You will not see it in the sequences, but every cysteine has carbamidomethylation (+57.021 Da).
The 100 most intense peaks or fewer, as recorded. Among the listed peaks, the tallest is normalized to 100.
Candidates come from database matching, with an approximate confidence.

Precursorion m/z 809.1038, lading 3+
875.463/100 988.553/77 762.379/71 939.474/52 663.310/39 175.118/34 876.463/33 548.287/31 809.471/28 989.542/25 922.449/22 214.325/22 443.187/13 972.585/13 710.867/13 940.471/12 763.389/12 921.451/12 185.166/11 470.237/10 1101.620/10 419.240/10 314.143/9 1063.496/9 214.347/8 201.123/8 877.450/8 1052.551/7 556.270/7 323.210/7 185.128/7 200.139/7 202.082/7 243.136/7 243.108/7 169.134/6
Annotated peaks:
| m/z | ion |
|---|---|
| 175.118 | y1 +R |
| 419.240 | y3 +IM |
| 548.287 | y4 +E |
| 663.310 | y5 +D |
| 762.379 | y6 +V |
| 875.463 | y7 +L |
| 988.553 | y8 +L |
| 1101.620 | y9 +L |
| 939.474 | b8 |
| 470.237 | b8(2+) |
| 1052.551 | b9 +I |
| 921.451 | b8-H2O |
| 922.449 | b8-NH3 |
| 710.867 | b13-NH3(2+) |
| 185.128 | internal IA |
| 201.123 | internal TV |
| 202.082 | internal SN |
| 763.389 | y6 iso1 |
| 876.463 | y7 iso1 |
| 940.471 | b8 iso1 |
Rank 1: QLLHSCTVIASNLLLVDEIMR (confidence 0.99)
Modifications: only the fixed ones
Calculated mass: 2424.2869 Da
Mass error: +1.1 ppm
Matched intensity: 75%
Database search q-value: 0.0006
Source protein: T-complex protein 1 subunit zeta (DPMN_011215, A0A9D4N4L4)
Residues: 503-523
Neutral mass: 2424.290 Da

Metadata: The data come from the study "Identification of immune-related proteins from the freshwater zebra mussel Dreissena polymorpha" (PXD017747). Species sampled: Dreissena polymorpha. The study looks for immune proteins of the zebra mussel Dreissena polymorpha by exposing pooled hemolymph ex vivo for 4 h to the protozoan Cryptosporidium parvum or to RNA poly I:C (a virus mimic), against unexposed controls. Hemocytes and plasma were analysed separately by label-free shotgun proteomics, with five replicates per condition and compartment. Cleavage enzyme: trypsin. Mass spectrometer: Q Exactive HF.